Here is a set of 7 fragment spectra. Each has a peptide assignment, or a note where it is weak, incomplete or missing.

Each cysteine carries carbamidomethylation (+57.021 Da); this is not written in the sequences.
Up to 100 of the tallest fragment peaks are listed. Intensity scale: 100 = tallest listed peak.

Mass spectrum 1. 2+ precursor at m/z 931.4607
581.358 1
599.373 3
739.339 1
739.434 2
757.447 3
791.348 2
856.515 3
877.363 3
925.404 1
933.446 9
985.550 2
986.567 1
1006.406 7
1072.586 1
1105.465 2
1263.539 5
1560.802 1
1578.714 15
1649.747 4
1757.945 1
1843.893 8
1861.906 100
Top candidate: LSALK[+86.0368]SAVESGQADDER
Confidence: 40%
Observed mass: 1860.907 Da
Marked peaks: 581.36 b(5)-H2O; 599.37 b(5); 739.34 y(13)++; 739.43 b(7)-H2O; 757.45 b(7); 856.52 b(8); 877.36 y(8); 985.55 b(9); 1006.41 y(9); 1072.59 b(10); 1105.47 y(10); 1263.54 y(12); 1861.91 precursor

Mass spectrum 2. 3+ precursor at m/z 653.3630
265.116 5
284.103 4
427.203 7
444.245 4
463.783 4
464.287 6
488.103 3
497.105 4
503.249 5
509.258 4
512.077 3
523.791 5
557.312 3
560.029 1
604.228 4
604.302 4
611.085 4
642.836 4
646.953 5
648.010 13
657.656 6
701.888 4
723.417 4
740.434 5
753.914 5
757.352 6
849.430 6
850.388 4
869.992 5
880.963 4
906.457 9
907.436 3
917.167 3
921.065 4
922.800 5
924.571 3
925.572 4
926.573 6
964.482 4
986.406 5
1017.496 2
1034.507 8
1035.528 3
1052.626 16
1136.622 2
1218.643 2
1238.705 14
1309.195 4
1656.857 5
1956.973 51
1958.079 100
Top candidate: KHIFK[+86.0368]LAQGEYIAPEK
Confidence: 30%
Other contenders: K[+86.0368]HIFKLAQGEYIAPEK 10%
Observed mass: 1957.067 Da
Marked peaks (best match): 444.25 y(4); 509.26 y(9)-NH3++; 723.42 b(5)-NH3; 740.43 b(5); 849.43 y(7); 906.46 y(8); 924.57 b(7); 1017.50 y(9)-NH3; 1034.51 y(9); 1052.63 b(8); 1218.64 y(11); 1238.71 b(10); 1958.08 precursor

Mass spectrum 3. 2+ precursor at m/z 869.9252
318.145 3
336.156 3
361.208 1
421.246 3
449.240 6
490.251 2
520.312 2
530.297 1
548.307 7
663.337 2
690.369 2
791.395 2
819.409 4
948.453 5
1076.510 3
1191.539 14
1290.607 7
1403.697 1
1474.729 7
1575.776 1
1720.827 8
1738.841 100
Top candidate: YTALVDQEEK[+72.0211]EDVK
Confidence: 90%
Modified residues: lactylation on K10 | Observed mass: 1737.836 Da
Marked peaks: 318.15 b(3)-H2O; 336.16 b(3); 361.21 y(3); 421.25 a(4); 449.24 b(4); 490.25 y(4); 520.31 a(5); 530.30 b(5)-H2O; 548.31 b(5); 663.34 b(6); 690.37 y(5); 791.40 b(7); 819.41 y(6); 948.45 y(7); 1076.51 y(8); 1191.54 y(9); 1290.61 y(10); 1403.70 y(11); 1474.73 y(12); 1575.78 y(13); 1738.84 precursor

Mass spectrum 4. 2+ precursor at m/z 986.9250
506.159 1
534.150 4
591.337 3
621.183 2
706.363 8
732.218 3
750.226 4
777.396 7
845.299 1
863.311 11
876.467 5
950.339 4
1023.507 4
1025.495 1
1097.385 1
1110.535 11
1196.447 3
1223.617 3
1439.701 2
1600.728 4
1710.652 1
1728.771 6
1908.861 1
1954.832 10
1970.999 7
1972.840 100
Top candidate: DEECSELSM[+15.9949]VADK[+86.0368]TEK
Confidence: 90%
Modified residues: oxidation on M9 and hydroxyisobutyrylation on K13 | Observed mass: 1971.835 Da
Marked peaks: 506.16 a(4); 534.15 b(4); 591.34 y(4); 621.18 b(5); 706.36 y(5); 732.22 b(6)-H2O; 750.23 b(6); 777.40 y(6); 845.30 b(7)-H2O; 863.31 b(7); 876.47 y(7); 950.34 b(8); 1023.51 y(8); 1097.39 b(9); 1110.54 y(9); 1196.45 b(10); 1223.62 y(10); 1439.70 y(12); 1728.77 y(14); 1972.84 precursor

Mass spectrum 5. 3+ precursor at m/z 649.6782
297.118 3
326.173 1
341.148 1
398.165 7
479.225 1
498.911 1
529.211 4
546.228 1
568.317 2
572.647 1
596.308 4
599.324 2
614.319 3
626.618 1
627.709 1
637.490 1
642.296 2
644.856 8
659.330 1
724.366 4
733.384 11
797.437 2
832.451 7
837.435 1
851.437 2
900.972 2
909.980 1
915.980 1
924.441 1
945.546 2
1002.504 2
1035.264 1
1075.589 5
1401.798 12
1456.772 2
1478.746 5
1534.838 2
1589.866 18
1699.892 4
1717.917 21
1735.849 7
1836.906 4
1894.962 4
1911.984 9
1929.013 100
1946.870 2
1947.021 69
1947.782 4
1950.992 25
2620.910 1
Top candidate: QTQGMIK[+86.0368]ELVSDLDKR
Confidence: 90%
Modified residues: hydroxyisobutyrylation on K7 | Observed mass: 1946.013 Da
Marked peaks: 341.15 b(3)-NH3; 398.17 b(4)-NH3; 529.21 b(5)-NH3; 546.23 b(5); 599.32 b(10)-NH3++; 642.30 b(6)-NH3; 644.86 y(10)++; 659.33 b(6); 733.38 y(6); 832.45 y(7); 900.97 y(15)-H2O++; 909.98 y(15)++; 945.55 y(8); 1002.50 b(8); 1401.80 y(11); 1589.87 y(13); 1699.89 y(14)-H2O; 1717.92 y(14); 1947.02 precursor

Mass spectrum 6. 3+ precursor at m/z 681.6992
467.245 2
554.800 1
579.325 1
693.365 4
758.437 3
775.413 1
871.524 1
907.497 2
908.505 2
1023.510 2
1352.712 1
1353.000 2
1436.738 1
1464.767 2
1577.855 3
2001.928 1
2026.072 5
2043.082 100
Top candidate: KEVHLGACGALK[+86.0368]NISFGR
Confidence: 40%
Observed mass: 2042.076 Da
Marked peaks: 579.33 y(5); 693.37 y(6); 775.41 y(14)++; 907.50 y(7); 908.51 y(7) isotope; 1023.51 b(10); 1436.74 y(13); 1464.77 b(13); 1577.86 b(14); 2043.08 precursor

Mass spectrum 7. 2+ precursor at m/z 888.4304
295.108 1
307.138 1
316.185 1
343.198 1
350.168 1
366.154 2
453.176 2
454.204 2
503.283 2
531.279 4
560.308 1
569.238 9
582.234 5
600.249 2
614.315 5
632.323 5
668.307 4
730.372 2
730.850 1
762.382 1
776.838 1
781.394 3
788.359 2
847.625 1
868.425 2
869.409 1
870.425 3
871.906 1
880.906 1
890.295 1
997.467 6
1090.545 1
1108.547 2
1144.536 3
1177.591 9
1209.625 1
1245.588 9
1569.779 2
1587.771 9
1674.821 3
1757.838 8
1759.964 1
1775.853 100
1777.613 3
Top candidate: TSQK[+86.0368]TFESLVDFCK
Confidence: 90%
Modified residues: hydroxyisobutyrylation on K4 | Observed mass: 1774.846 Da
Marked peaks: 307.14 y(2); 454.20 y(3); 503.28 a(4); 531.28 b(4); 569.24 y(4); 614.32 b(5)-H2O; 632.32 b(5); 668.31 y(5); 730.37 y(11)++; 762.38 b(6)-NH3; 781.39 y(6); 868.43 y(7); 997.47 y(8); 1090.55 b(9)-H2O; 1108.55 b(9); 1144.54 y(9); 1245.59 y(10); 1569.78 y(12)-H2O; 1587.77 y(12); 1674.82 y(13); 1775.85 precursor

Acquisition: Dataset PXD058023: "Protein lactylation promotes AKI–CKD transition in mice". The sample under study is from Mus musculus. For digestion, trypsin was used. MS used: timsTOF Pro. Note that fragments of known charge are reported as if singly charged.